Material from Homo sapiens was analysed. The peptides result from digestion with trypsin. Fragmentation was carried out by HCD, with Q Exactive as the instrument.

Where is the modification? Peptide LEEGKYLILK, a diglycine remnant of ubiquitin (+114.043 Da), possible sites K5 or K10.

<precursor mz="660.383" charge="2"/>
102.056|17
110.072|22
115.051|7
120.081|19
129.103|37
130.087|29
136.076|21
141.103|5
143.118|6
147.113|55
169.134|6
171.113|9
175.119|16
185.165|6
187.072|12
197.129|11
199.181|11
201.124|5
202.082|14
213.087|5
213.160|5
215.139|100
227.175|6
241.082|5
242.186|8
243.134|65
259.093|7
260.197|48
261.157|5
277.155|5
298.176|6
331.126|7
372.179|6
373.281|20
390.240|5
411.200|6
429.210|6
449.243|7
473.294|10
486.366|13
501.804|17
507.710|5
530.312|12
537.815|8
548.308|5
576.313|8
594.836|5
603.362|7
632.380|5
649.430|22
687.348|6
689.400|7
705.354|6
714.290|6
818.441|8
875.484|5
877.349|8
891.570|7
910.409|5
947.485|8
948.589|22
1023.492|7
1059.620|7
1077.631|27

K5 is the site: LEEGK(gg)YLILK. Supporting ion data: y1 at 147.113, y2 at 260.197 and y5 at 649.430. Fit: K5, not K10.

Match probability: 99%
Fragment ions:
102.056	immonium E
129.103	y1-H2O
130.087	y1-NH3
136.076	immonium Y
147.113	y1
187.072	int EG
199.181	int LI-CO
215.139	a2
227.175	int LI
241.082	int EE-H2O
242.186	y2-H2O
243.134	b2
259.093	int EE
260.197	y2
277.155	int YL
372.179	b3
373.281	y3
390.240	int YLI
411.200	int EGK(gg)-H2O
429.210	int EGK(gg)
486.366	y4
530.312	y8-H2O++
576.313	int GK(gg)YL
594.836	y9-H2O++
632.380	int K(gg)YLI
649.430	y5
891.570	y6
947.485	b7
948.589	y7
1059.620	y8-H2O
1077.631	y8